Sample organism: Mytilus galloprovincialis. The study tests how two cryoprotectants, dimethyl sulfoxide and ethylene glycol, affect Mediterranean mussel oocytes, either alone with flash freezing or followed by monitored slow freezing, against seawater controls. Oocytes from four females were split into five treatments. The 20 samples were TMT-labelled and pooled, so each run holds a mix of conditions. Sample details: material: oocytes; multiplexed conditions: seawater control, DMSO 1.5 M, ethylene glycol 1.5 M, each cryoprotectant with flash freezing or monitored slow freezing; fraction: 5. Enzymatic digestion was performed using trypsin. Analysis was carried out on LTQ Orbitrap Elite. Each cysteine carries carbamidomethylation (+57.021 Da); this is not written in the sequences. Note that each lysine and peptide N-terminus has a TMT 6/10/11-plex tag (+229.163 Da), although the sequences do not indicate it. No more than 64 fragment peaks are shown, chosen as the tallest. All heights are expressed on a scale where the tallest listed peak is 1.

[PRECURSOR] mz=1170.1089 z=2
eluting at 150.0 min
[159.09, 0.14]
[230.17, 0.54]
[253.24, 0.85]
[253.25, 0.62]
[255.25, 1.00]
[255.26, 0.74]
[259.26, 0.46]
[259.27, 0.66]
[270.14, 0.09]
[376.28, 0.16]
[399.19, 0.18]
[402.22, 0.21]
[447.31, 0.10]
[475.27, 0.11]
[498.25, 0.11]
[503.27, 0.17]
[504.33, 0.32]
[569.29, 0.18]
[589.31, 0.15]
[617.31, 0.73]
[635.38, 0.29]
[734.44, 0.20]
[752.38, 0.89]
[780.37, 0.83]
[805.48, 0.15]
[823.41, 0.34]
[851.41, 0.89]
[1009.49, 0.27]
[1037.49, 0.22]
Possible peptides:
#1 GDTNYAWPTAEVAVMGAK - 99%
Mods: only the fixed ones | Molecular formula: C99[13C]8H165N23[15N]2O31S | Monoisotopic mass: 2338.2033 Da | Error: -0.0 ppm | Bond coverage: 12 of 17 | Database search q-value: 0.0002 | Protein match: Propionyl-CoA carboxylase beta chain, mitochondrial (MGAL_10B075948, A0A8B6EPF5) | Organism: Mytilus galloprovincialis | Residues the ladder does not order: G1-D2, P8-V12
Fragment assignments: 752.38 -> a5+ | 851.41 -> b6+ | 780.37 -> b5+ | 617.31 -> b4+ | 230.17 -> cleaved tag | 823.41 -> a6+ | 504.33 -> y3+ | 635.38 -> y4+ | 1009.49 -> a7+ | 1037.49 -> b7+ | 402.22 -> b2+ | 734.44 -> y5+ | 399.19 -> int. PTAE | 569.29 -> int. PTAEVA | 503.27 -> b3+ | 376.28 -> y1+ | 589.31 -> a4+ | 805.48 -> y6+ | 159.09 -> Imm-W | 498.25 -> int. PTAEV | 475.27 -> a3+ | 447.31 -> y2+ | 270.14 -> int. PTA